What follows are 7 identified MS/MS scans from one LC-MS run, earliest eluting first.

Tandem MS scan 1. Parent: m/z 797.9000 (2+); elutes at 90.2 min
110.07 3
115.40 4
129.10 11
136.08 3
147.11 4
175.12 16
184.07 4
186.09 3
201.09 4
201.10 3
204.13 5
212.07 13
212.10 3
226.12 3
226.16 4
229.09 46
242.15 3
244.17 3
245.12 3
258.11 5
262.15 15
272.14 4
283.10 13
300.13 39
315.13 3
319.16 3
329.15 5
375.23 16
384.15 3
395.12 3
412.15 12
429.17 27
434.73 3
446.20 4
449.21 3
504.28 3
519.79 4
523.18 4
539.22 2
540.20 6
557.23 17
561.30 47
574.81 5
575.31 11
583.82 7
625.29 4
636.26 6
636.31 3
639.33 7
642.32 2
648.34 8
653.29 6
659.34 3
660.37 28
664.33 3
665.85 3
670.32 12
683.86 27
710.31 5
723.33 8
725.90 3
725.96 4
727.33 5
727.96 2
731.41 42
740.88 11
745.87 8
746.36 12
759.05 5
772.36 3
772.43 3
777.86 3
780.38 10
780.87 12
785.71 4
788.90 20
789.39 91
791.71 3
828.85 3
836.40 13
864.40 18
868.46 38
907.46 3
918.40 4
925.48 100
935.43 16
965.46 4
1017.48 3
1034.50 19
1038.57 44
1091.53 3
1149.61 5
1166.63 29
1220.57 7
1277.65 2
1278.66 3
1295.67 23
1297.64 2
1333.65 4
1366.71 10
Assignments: 175.12 is y1 +R, 262.15 is y2 +S, 375.23 is y3 +I, 504.28 is y4 +E, 561.30 is y5 +G, 660.37 is y6 +V, 731.41 is y7 +A, 868.46 is y8 +H, 434.73 is y8++, 925.48 is y9 +G, 1038.57 is y10 +L, 519.79 is y10++, 1166.63 is y11 +Q, 583.82 is y11++, 1295.67 is y12 +E, 648.34 is y12++, 1366.71 is y13 +A, 683.86 is y13++, 740.88 is y14++ +N, 229.09 is b2 +NN, 300.13 is b3 +A, 429.17 is b4 +E, 557.23 is b5 +Q, 670.32 is b6 +L, 727.33 is b7 +G, 864.40 is b8 +H, 935.43 is b9 +A, 1034.50 is b10 +V, 1091.53 is b11 +G, 1220.57 is b12 +E, 1333.65 is b13 +I, 245.12 is y2-NH3, 1149.61 is y11-NH3, 574.81 is y11-H2O++, 575.31 is y11-NH3++, 1277.65 is y12-H2O, 639.33 is y12-H2O++, 212.07 is b2-NH3, 283.10 is b3-NH3, 412.15 is b4-NH3, 539.22 is b5-H2O, 540.20 is b5-NH3, 653.29 is b6-NH3, 710.31 is b7-NH3, 918.40 is b9-NH3, 1017.48 is b10-NH3, 201.10 is a2, 272.14 is a3, 642.32 is a6, 836.40 is a8, 788.90 is precursor-H2O++, 789.39 is precursor-NH3++, 186.09 is int. NA, 201.09 is int. AE, 242.15 is int. QL, 258.11 is int. EQ, 315.13 is int. NAE, 329.15 is int. AEQ, 110.07 is imm. H, 1278.66 is y12-H2O M+1
Top hit: NNAEQLGHAVGEISR - 99%

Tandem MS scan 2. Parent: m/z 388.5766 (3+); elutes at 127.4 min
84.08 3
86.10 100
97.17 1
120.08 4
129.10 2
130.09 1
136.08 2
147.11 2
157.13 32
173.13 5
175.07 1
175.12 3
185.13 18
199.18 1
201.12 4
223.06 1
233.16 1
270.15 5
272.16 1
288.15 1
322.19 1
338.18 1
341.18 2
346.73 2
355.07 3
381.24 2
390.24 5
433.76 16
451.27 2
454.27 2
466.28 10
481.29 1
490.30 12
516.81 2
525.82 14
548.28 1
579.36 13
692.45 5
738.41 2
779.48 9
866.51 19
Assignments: 147.11 is y1 +K, 466.28 is y3 +YR, 579.36 is y4 +I, 692.45 is y5 +L, 346.73 is y5++, 779.48 is y6 +S, 390.24 is y6++, 866.51 is y7 +S, 433.76 is y7++, 490.30 is y8++ +L, 525.82 is y9++ +A, 185.13 is b2 +IA, 129.10 is y1-H2O, 130.09 is y1-NH3, 381.24 is y6-H2O++, 481.29 is y8-H2O++, 516.81 is y9-H2O++, 454.27 is b5-H2O, 157.13 is a2, 173.13 is int. LS-CO, 175.07 is int. SS, 201.12 is int. LS, 270.15 is int. LSS-H2O, 272.16 is int. ALS, 288.15 is int. LSS, 84.08 is imm. K-NH3, 86.10 is imm. L/I, 136.08 is imm. Y
Top hit: IALSSLIYRK - 99%

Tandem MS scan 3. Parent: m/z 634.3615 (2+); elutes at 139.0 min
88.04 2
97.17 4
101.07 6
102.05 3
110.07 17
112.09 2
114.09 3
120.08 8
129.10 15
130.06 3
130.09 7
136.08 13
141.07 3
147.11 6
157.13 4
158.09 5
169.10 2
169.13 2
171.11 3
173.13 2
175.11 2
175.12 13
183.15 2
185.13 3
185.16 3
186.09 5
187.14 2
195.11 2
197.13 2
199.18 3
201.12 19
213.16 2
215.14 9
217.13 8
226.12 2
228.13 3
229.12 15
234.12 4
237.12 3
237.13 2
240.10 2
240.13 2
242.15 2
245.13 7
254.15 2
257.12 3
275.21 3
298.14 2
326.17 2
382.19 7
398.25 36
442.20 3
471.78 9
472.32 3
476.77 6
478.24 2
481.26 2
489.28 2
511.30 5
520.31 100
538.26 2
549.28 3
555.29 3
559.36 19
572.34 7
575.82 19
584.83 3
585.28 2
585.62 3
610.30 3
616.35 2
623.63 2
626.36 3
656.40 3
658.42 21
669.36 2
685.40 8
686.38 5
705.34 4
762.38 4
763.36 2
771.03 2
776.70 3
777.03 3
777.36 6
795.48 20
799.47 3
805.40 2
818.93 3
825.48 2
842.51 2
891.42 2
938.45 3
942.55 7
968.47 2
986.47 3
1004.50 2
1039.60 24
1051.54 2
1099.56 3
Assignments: 175.12 is y1 +R, 472.32 is y4 +LAI, 559.36 is y5 +S, 658.42 is y6 +V, 795.48 is y7 +H, 398.25 is y7++, 942.55 is y8 +F, 471.78 is y8++, 1039.60 is y9 +P, 520.31 is y9++, 584.83 is y10++ +E, 229.12 is b2 +VE, 326.17 is b3 +P, 610.30 is b5 +FH, 158.09 is y1-NH3, 511.30 is y9-H2O++, 575.82 is y10-H2O++, 201.12 is a2, 157.13 is int. LA-CO, 185.13 is int. LA, 217.13 is int. PF-CO, 237.13 is int. HV, 245.13 is int. PF, 382.19 is int. PFH, 481.26 is int. PFHV, 102.05 is imm. E, 110.07 is imm. H, 112.09 is imm. R-NH3, 120.08 is imm. F
Top hit: VEPFHVSLAIR - 99%

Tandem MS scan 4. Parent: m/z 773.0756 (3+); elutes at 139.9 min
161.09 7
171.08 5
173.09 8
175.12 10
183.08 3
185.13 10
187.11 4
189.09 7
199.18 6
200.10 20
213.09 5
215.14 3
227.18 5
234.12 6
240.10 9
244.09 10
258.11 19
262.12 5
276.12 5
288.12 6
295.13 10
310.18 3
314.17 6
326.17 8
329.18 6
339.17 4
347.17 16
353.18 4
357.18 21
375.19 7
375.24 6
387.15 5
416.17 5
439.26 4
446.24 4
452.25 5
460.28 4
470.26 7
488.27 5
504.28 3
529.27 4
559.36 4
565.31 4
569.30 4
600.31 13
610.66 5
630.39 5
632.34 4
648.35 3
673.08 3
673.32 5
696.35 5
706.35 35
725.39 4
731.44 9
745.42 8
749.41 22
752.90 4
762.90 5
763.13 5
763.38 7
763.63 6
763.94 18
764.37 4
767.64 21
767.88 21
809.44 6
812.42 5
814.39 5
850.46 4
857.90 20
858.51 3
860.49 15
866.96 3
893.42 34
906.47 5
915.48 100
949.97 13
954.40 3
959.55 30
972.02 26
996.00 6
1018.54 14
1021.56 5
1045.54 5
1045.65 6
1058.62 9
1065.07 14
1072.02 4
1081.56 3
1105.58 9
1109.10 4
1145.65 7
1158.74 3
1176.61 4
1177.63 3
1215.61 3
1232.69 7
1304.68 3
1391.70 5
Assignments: 200.10 is y3++ +HDK, 749.41 is y6 +PPR, 850.46 is y7 +T, 1018.54 is y9 +PA, 1105.58 is y10 +S, 1176.61 is y11 +A, 1304.68 is y12 +Q, 1391.70 is y13 +S, 696.35 is y13++, 752.90 is y14++ +L, 809.44 is y15++ +L, 866.96 is y16++ +D, 915.48 is y17++ +P, 972.02 is y18++ +L, 1021.56 is y19++ +V, 1065.07 is y20++ +S, 189.09 is b2 +TS, 276.12 is b3 +S, 375.19 is b4 +V, 488.27 is b5 +L, 906.47 is y17-H2O++, 171.08 is b2-H2O, 258.11 is b3-H2O, 357.18 is b4-H2O, 470.26 is b5-H2O, 161.09 is a2, 460.28 is a5, 326.17 is int. LPD, 329.18 is int. LSQ, 439.26 is int. LPDL
Top hit: TSSVLPDLLSQASPATPPRHDK - 99%
Probably co-isolated: LAESSVVETAAIVTR [z=2] - 175.12 is y1, 185.13 is b2, 314.17 is b3, 375.24 is y3, 559.36 is y5, 630.39 is y6, 731.44 is y7, 959.55 is y9, 1058.62 is y10, 1145.65 is y11, 1232.69 is y12

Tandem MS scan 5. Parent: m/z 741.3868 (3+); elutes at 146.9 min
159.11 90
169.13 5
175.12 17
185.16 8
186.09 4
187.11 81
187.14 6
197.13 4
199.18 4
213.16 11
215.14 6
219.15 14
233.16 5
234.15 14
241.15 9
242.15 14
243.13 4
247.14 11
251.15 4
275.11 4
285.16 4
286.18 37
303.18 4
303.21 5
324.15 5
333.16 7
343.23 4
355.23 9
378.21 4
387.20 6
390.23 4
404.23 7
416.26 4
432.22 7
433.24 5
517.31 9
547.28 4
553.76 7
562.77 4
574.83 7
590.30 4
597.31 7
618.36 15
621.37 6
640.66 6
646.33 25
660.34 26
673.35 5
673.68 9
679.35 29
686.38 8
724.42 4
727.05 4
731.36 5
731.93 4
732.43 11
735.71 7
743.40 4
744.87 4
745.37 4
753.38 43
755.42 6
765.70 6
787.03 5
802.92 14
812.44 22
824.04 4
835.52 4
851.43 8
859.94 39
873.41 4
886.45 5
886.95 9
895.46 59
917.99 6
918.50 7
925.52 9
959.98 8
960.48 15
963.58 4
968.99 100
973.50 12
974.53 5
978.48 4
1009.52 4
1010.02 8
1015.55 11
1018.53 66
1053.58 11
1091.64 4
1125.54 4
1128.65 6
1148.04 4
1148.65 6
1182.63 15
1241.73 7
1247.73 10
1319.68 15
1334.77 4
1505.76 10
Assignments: 175.12 is y1 +R, 303.18 is y2 +Q, 416.26 is y3 +L, 517.31 is y4 +T, 618.36 is y5 +T, 755.42 is y6 +H, 378.21 is y6++, 812.44 is y7 +G, 925.52 is y8 +L, 1053.58 is y9 +Q, 1182.63 is y10 +E, 1319.68 is y11 +H, 660.34 is y11++, 1505.76 is y12 +W, 753.38 is y12++, 802.92 is y13++ +V, 859.94 is y14++ +N, 895.46 is y15++ +A, 968.99 is y16++ +F, 646.33 is y16+++, 1018.53 is y17++ +V, 679.35 is y17+++, 187.11 is b2 +SV, 286.18 is b3 +V, 433.24 is b4 +F, 960.48 is b17++, 744.87 is y12-NH3++, 851.43 is y14-NH3++, 886.95 is y15-NH3++, 959.98 is y16-H2O++, 1009.52 is y17-H2O++, 1010.02 is y17-NH3++, 886.45 is b8-NH3, 159.11 is a2, 735.71 is precursor-NH3+++, 186.09 is int. AN, 187.14 is int. TL-CO, 197.13 is int. TL-H2O, 215.14 is int. TL, 219.15 is int. VF-CO, 242.15 is int. QL, 247.14 is int. VF, 285.16 is int. ANV, 324.15 is int. WH, 333.16 is int. FAN, 432.22 is int. VFAN, 745.37 is y12-NH3++ M+1
Top hit: SVVFANVWHEQLGHTTLQR - 99%

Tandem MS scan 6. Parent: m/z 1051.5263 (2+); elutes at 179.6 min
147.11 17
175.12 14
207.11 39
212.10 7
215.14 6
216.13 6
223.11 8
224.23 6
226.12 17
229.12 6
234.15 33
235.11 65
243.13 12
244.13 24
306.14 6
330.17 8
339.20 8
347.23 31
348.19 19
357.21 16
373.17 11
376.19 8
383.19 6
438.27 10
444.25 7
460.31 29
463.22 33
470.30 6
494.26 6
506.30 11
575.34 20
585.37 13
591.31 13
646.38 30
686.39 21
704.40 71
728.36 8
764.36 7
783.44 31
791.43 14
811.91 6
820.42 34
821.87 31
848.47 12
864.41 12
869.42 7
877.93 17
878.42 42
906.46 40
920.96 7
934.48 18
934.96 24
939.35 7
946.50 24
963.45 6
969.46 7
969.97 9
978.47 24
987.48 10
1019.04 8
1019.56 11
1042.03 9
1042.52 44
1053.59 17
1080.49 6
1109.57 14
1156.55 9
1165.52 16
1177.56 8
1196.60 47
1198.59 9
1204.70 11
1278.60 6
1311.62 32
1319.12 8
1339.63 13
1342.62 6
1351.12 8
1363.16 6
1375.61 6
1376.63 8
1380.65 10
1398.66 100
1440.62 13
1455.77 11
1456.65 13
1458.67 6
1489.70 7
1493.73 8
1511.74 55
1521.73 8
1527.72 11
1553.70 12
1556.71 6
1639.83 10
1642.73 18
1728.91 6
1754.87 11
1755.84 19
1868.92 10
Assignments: 147.11 is y1 +K, 234.15 is y2 +S, 347.23 is y3 +L, 460.31 is y4 +L, 575.34 is y5 +D, 646.38 is y6 +A, 783.44 is y7 +H, 946.50 is y8 +Y, 1109.57 is y9 +Y, 1196.60 is y10 +S, 1311.62 is y11 +D, 1398.66 is y12 +S, 1511.74 is y13 +L, 1639.83 is y14 +K, 820.42 is y14++, 1754.87 is y15 +D, 877.93 is y15++, 934.48 is y16++ +L, 235.11 is b2 +SF, 348.19 is b3 +L, 463.22 is b4 +D, 591.31 is b5 +K, 704.40 is b6 +L, 791.43 is b7 +S, 906.46 is b8 +D, 1156.55 is b10 +SY, 1527.72 is b13 +YHA, 764.36 is b13++, 1642.73 is b14 +D, 821.87 is b14++, 878.42 is b15++ +L, 1868.92 is b16 +L, 934.96 is b16++, 978.47 is b17++ +S, 216.13 is y2-H2O, 1380.65 is y12-H2O, 1493.73 is y13-H2O, 811.91 is y14-NH3++, 686.39 is b6-H2O, 869.42 is b15-H2O++, 969.46 is b17-H2O++, 969.97 is b17-NH3++, 207.11 is a2, 1042.52 is precursor-H2O++, 229.12 is int. LD, 244.13 is int. DK, 357.21 is int. LDK, 376.19 is int. FLD, 444.25 is int. DKLS, 470.30 is int. LDKL
Top hit: SFLDKLSDSYYHADLLSK - 99%

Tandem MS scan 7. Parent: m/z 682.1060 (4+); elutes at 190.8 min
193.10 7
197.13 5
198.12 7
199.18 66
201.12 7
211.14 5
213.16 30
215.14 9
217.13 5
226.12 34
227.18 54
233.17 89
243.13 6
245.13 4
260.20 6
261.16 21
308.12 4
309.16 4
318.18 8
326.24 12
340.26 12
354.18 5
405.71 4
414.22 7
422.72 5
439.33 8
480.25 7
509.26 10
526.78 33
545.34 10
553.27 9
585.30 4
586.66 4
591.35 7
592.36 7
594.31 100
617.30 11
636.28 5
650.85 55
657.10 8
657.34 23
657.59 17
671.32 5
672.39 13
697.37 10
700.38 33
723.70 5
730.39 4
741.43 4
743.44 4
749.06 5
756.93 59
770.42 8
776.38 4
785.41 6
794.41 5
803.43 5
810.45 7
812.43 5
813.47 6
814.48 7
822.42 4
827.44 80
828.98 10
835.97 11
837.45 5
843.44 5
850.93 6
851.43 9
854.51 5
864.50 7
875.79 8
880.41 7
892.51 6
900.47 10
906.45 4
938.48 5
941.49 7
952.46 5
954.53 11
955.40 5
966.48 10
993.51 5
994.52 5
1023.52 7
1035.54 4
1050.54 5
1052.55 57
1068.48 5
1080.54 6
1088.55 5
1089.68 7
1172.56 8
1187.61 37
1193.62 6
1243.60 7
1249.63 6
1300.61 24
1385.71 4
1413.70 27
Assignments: 480.25 is y4, 617.30 is y5 +H, 309.16 is y5++, 730.39 is y6 +I, 827.44 is y7 +P, 414.22 is y7++, 1052.55 is y9 +PQ, 526.78 is y9++, 749.06 is y21+++, 822.42 is y23+++ +GY, 261.16 is b2 +FI, 318.18 is b3 +G, 405.71 is y7-NH3++, 938.48 is y8-NH3, 233.17 is a2, 308.12 is int. GYS
Top hit: FIGYSLIGDHESLAGLPQPIHEGFK - 90%

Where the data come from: The sample was sourced from Drosophila melanogaster. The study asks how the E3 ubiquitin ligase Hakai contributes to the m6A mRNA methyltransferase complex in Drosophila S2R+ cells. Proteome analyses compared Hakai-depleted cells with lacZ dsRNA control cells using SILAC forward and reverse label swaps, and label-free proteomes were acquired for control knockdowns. Recorded for this sample: strain: S2R+; material: cells; genotype: control knockdown (lacZ dsRNA). Digestion protease: trypsin. Instrument = Q Exactive Plus; fragmentation = HCD.